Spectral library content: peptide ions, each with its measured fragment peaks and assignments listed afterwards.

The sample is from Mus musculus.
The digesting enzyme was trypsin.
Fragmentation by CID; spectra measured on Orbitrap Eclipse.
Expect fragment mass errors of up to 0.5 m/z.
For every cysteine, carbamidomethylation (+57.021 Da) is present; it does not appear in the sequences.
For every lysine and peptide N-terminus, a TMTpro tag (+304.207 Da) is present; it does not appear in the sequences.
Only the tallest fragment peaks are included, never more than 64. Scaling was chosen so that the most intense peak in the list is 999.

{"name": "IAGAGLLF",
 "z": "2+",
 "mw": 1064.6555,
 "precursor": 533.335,
 "MZ": [279.25, 394.38, 418.42, 420.33, 450.83, 451.93, 452.65, 468.06, 468.87, 476.82, 489.64, 505.50, 516.86, 519.42, 524.51, 648.53, 674.42, 685.38, 787.67, 900.72],
 "relInt": [81, 214, 25, 20, 999, 14, 11, 10, 11, 24, 11, 16, 13, 28, 99, 13, 24, 11, 312, 18],
 "label": ["y2", "", "b1", "", "", "", "", "", "", "", "", "", "", "", "prec-H2O^2", "", "b5", "", "b6", "b7"]}
Conf.: secure, 99%

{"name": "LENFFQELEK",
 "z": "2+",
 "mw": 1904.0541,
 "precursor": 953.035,
 "MZ": [305.22, 418.39, 450.20, 451.36, 547.54, 580.38, 631.39, 661.25, 693.74, 778.40, 780.56, 781.65, 795.85, 801.01, 803.61, 808.56, 822.62, 823.99, 838.37, 861.13, 863.36, 877.31, 891.38, 894.69, 907.46, 913.41, 917.61, 926.81, 927.56, 930.58, 931.72, 932.64, 935.24, 935.80, 972.76, 992.18, 1043.86, 1045.44, 1077.33, 1083.60, 1084.65, 1097.86, 1168.78, 1200.42, 1212.69, 1213.72, 1244.69, 1325.82, 1327.08, 1353.90, 1358.84, 1426.83, 1454.83, 1455.74, 1469.79, 1487.95, 1676.07, 1732.00, 1733.09, 1743.96, 1744.89, 1749.11, 1750.13, 1751.18],
 "relInt": [36, 57, 35, 314, 84, 92, 36, 83, 258, 39, 69, 61, 71, 54, 41, 185, 152, 37, 46, 62, 36, 41, 46, 43, 59, 37, 60, 39, 60, 41, 50, 47, 68, 44, 59, 50, 46, 65, 37, 269, 51, 191, 59, 48, 158, 81, 117, 177, 61, 38, 168, 35, 244, 72, 40, 132, 96, 71, 85, 45, 51, 37, 999, 236],
 "label": ["", "b1", "", "y1", "b2", "y2", "", "b3", "y3", "", "a4", "", "", "", "", "b4", "y4", "", "", "", "", "", "", "", "", "", "", "", "a5", "", "", "", "", "", "", "", "", "", "", "b6", "b6+i", "y6", "", "", "b7", "b7+i", "y7", "b8", "", "", "y8", "a9", "b9", "b9+i", "y9-H2O", "y9", "", "", "", "", "", "", "", ""]}
Conf.: secure, 99%

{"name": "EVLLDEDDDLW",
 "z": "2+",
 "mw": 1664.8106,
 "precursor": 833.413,
 "MZ": [318.29, 338.30, 346.12, 434.35, 443.82, 451.51, 475.28, 500.33, 502.37, 533.55, 549.35, 550.13, 559.95, 565.47, 581.08, 590.27, 598.52, 606.51, 617.46, 636.21, 644.99, 646.60, 663.38, 666.12, 674.95, 701.49, 703.37, 722.50, 724.50, 731.08, 731.58, 759.71, 761.44, 767.61, 773.47, 788.75, 792.37, 806.42, 811.03, 815.53, 816.49, 824.54, 874.64, 907.41, 915.58, 951.40, 967.80, 999.73, 1003.71, 1020.42, 1081.62, 1098.71, 1118.72, 1133.68, 1143.73, 1160.65, 1161.62, 1211.85, 1233.68, 1288.74, 1339.99, 1348.77, 1349.82, 1461.83],
 "relInt": [31, 29, 36, 56, 103, 46, 48, 158, 33, 128, 58, 129, 30, 36, 97, 146, 33, 51, 26, 28, 41, 167, 31, 46, 376, 34, 107, 36, 37, 66, 999, 399, 40, 38, 35, 45, 39, 29, 26, 45, 86, 31, 146, 92, 30, 25, 52, 30, 130, 41, 165, 44, 42, 56, 27, 276, 42, 24, 42, 43, 45, 423, 35, 195],
 "label": ["y2", "", "", "b1", "", "", "", "", "", "b2", "", "", "", "", "", "", "", "", "", "", "", "b3", "y5", "", "", "", "", "", "", "", "a4", "b4", "", "", "", "", "y6", "", "", "", "", "prec-H2O^2", "b5", "y7", "", "", "", "", "b6", "", "", "", "b7", "y9", "", "", "", "", "b8", "", "", "b9", "b9+i", "b10"]}
Conf.: secure, 99%

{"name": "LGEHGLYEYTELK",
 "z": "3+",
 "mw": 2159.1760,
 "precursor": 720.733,
 "MZ": [371.42, 399.97, 442.67, 451.44, 452.43, 456.31, 456.91, 511.28, 523.58, 524.37, 537.86, 538.39, 548.47, 564.65, 588.57, 602.36, 602.93, 603.60, 604.36, 655.42, 663.64, 670.25, 675.43, 684.22, 689.03, 690.34, 693.53, 694.30, 694.84, 695.56, 696.29, 701.55, 709.10, 725.78, 735.02, 741.53, 774.20, 777.43, 785.38, 790.33, 794.60, 795.52, 799.32, 842.04, 847.00, 855.89, 856.77, 911.67, 939.69, 940.66, 957.68, 958.70, 994.42, 1003.47, 1023.70, 1068.63, 1074.83, 1086.67, 1087.67, 1249.78, 1250.65, 1280.66, 1285.76, 1286.61],
 "relInt": [52, 135, 57, 339, 51, 122, 68, 25, 26, 23, 83, 49, 23, 374, 39, 324, 235, 38, 46, 25, 74, 98, 29, 395, 27, 41, 165, 92, 999, 20, 40, 23, 87, 21, 63, 38, 35, 25, 30, 263, 164, 99, 705, 30, 28, 496, 30, 55, 26, 24, 126, 65, 41, 198, 22, 24, 21, 59, 30, 39, 22, 26, 27, 37],
 "label": ["", "b5^2", "", "y1", "y1+i", "b6^2", "", "", "", "", "b7^2", "", "", "y2", "", "b8^2", "", "", "b3", "", "", "", "", "b9^2", "", "", "y3", "", "", "", "", "", "", "", "", "b4", "", "", "", "", "y4", "y4+i", "b11^2", "", "", "b12^2", "", "b6", "y5-H2O", "", "y5", "y5+i", "", "", "", "", "b7", "y6", "y6+i", "y7", "y7+i", "", "", ""]}
Conf.: secure, 99%

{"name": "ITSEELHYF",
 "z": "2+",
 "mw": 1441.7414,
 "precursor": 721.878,
 "MZ": [251.22, 273.21, 301.25, 329.26, 414.30, 418.51, 432.78, 466.44, 519.60, 544.04, 549.03, 557.99, 559.17, 579.47, 606.42, 625.48, 630.76, 639.45, 640.21, 648.57, 695.90, 698.92, 708.52, 713.02, 735.48, 864.52, 865.20, 949.62, 959.59, 977.72, 979.22, 1025.68, 1114.69, 1117.66, 1211.64, 1282.66, 1283.73, 1287.63],
 "relInt": [17, 14, 39, 33, 12, 42, 12, 118, 12, 159, 31, 999, 17, 53, 11, 95, 11, 610, 62, 45, 12, 16, 13, 71, 25, 237, 34, 16, 18, 854, 13, 31, 56, 13, 11, 87, 12, 22],
 "label": ["", "", "", "y2", "", "b1", "", "y3", "", "", "", "b7^2", "", "y4", "", "", "", "b8^2", "", "", "", "", "", "prec-H2O^2", "b4", "b5", "", "", "", "b6", "", "y8", "b7", "", "", "", "", ""]}
Conf.: secure, 99%